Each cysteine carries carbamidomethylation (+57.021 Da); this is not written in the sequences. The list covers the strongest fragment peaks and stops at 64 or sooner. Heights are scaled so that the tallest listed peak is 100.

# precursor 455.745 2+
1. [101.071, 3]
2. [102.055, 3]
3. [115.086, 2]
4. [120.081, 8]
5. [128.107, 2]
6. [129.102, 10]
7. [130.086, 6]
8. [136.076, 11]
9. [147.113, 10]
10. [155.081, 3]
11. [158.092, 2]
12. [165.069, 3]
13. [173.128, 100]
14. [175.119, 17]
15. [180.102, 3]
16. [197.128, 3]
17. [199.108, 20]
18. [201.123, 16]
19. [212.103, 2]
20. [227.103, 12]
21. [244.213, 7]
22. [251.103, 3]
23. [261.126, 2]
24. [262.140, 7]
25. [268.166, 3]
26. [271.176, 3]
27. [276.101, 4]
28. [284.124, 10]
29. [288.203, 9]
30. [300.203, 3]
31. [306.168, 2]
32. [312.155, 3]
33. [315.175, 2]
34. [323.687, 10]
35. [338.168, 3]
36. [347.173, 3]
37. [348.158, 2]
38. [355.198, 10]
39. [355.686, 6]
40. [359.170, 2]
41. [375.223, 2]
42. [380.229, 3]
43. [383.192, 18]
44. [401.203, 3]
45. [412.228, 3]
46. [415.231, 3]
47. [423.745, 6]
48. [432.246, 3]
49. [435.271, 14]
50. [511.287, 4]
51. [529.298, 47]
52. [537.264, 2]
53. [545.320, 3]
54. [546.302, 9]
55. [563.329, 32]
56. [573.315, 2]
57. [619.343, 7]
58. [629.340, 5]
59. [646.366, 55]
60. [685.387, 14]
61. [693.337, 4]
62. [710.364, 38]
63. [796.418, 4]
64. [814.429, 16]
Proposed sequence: SLM(ox)QFLR, almost certain
Formula: C40H67N11O11S; Share of listed intensity explained: 56%; Bonds covered: 6 of 6; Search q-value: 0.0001; From protein: 60S ribosomal protein L24, putative (EHI_030760, C4LSA0); Measured neutral mass: 909.475 Da; Residues the ladder does not order: none
What each peak is: 175.12 -> y1, 288.20 -> y2, 435.27 -> y3, 563.33 -> y4, 710.36 -> y5, 355.69 -> y5²⁺, 412.23 -> y6²⁺, 201.12 -> b2, 348.16 -> b3, 158.09 -> y1-NH3, 271.18 -> y2-NH3, 545.32 -> y4-H2O, 546.30 -> y4-NH3, 646.37 -> y5-CH4SO, 693.34 -> y5-NH3, 323.69 -> y5-CH4SO²⁺, 347.17 -> y5-NH3²⁺, 380.23 -> y6-CH4SO²⁺, 173.13 -> a2, 423.75 -> precursor-CH4SO²⁺, 261.13 -> internal LM(ox), 276.10 -> internal M(ox)Q, 101.07 -> imm Q, 120.08 -> imm F

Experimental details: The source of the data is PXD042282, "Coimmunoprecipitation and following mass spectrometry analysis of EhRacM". This sample is of Entamoeba histolytica HM-1:IMSS origin. Sample details: strain: HM-1:IMSS; material: trophozoites; genotype: empty vector (pEhEx-HA mock); treatment: DSP crosslinking; medium: BIS medium; extract: anti-HA co-immunoprecipitation eluate. Protein cleavage by trypsin. Measured on Orbitrap Fusion Lumos.